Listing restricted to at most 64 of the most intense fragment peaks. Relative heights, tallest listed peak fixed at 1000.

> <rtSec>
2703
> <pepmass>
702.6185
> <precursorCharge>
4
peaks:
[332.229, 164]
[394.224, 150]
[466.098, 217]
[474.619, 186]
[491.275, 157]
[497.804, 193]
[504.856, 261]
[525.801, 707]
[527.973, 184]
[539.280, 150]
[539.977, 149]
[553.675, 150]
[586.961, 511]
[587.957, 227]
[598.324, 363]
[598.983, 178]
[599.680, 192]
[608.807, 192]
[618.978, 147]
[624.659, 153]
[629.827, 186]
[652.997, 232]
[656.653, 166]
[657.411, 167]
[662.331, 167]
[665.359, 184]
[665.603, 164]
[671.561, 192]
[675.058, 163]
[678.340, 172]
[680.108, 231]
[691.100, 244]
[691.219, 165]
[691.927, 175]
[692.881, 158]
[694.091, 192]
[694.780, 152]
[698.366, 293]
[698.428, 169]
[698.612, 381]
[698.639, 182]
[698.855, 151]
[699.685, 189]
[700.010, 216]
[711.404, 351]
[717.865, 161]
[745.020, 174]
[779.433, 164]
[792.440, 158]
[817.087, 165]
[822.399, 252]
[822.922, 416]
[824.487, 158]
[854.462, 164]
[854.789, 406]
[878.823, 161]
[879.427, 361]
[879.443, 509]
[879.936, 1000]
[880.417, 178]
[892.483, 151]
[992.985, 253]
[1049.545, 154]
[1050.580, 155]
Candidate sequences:
* (+42.01)-MNPDLRKERAAATFNPELITHILD [0.90]
PTMs: acetylation on the N-terminus
Elemental formula: C123H199N35O38S
Precursor mass error: +0.5 ppm
Bond coverage: 7 of 23
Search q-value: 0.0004
Precursor neutral mass: 2806.445 Da
Order taken from the database: M1-A12, T13-N15, T20-I22, L23-D24
Peaks accounted for: 525.801 y9++ | 598.324 y5 | 618.978 b16+++ | 698.366 b12++ | 699.685 b18+++ | 711.404 y6 | 824.487 y7 | 854.462 b22+++ | 854.789 b22+++ isotope | 879.443 b15++ | 1050.580 y9

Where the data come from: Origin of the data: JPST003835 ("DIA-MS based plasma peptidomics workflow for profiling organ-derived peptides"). The origin of the sample is Mus musculus. The peptides went into the measurement without being digested by a protease. The data come from timsTOF HT.